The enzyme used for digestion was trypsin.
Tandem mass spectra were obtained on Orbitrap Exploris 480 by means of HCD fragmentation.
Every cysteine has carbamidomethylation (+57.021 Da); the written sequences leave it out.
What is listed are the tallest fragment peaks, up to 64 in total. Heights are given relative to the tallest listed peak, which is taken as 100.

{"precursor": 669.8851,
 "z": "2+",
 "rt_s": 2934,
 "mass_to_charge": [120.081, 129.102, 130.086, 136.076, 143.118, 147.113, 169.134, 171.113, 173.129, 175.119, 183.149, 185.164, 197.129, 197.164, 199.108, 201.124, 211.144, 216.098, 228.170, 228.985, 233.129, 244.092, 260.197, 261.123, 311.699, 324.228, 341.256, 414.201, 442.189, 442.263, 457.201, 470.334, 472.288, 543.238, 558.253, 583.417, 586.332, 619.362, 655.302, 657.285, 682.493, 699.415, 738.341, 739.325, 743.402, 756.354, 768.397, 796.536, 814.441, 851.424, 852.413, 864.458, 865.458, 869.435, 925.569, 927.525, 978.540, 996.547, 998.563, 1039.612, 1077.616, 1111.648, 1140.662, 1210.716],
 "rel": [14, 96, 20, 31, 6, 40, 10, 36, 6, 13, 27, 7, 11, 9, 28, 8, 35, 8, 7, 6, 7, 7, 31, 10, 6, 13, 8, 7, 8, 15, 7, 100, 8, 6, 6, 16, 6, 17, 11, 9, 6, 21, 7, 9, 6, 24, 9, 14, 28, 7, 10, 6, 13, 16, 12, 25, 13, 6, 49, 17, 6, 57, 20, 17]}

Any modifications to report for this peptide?
Nope.

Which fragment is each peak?
147.113: y1, 260.197: y2, 470.334: y4, 583.417: y5, 682.493: y6, 796.536: y7, 925.569: y8, 1039.612: y9, 1140.662: y10, 619.362: y11^2, 199.108: b2, 414.201: b4, 543.238: b5, 657.285: b6, 756.354: b7, 869.435: b8, 129.102: y1-18, 130.086: y1-17, 738.341: b7-18, 739.325: b7-17, 851.424: b8-18, 852.413: b8-17, 171.113: a2, 183.149: int(IP-28), 211.144: int(IP), 216.098: int(TN), 244.092: int(NE), 324.228: int(IPL), 457.201: int(NENV), 655.302: int(PTNENV)

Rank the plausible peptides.
TPTNENVIPLIK [firm, 99%]

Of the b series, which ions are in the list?
b2, b4, b5, b6, b7 and b8.